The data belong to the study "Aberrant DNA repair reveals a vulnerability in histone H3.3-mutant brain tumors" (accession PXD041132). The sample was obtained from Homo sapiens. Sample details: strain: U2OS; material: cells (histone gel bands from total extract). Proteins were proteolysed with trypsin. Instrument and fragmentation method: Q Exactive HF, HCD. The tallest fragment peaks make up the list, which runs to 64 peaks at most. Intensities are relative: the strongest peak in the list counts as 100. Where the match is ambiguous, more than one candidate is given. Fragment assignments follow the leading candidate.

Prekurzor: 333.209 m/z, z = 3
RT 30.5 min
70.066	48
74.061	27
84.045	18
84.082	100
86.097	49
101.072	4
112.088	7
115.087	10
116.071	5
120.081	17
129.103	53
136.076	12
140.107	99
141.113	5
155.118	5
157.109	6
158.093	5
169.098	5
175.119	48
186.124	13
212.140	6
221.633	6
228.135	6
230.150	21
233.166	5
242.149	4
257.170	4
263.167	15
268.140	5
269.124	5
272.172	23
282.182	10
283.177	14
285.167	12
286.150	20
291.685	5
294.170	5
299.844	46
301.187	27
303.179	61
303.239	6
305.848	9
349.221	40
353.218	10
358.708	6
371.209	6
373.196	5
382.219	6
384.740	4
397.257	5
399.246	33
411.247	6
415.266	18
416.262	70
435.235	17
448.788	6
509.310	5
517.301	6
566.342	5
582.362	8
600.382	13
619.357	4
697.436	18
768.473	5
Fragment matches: 175.119 -> y1; 303.179 -> y2; 416.262 -> y3; 600.382 -> y4; 697.436 -> y5; 349.221 -> y5++; 768.473 -> y6; 384.740 -> y6++; 448.788 -> y7++; 230.150 -> b2; 301.187 -> b3; 582.362 -> b5; 291.685 -> b5++; 157.109 -> y1-H2O; 158.093 -> y1-NH3; 285.167 -> y2-H2O; 286.150 -> y2-NH3; 212.140 -> b2-H2O; 283.177 -> b3-H2O; 74.061 -> a1; 169.098 -> internal-AP; 242.149 -> internal-IQ; 282.182 -> internal-PK(prop); 353.218 -> internal-APK(prop); 70.066 -> immonium P; 84.045 -> immonium Q-NH3; 84.082 -> immonium K-NH3; 86.097 -> immonium L/I; 101.072 -> immonium Q; 112.088 -> immonium R-NH3
Plausible peptides:
* TKAPK(prop)IQR: good, 90%
Mods: propionylation on K5
Calculated mass: 996.6080 Da
Matched intensity: 59%
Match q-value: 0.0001
Protein's organism: Homo sapiens
Precursor neutral mass: 996.605 Da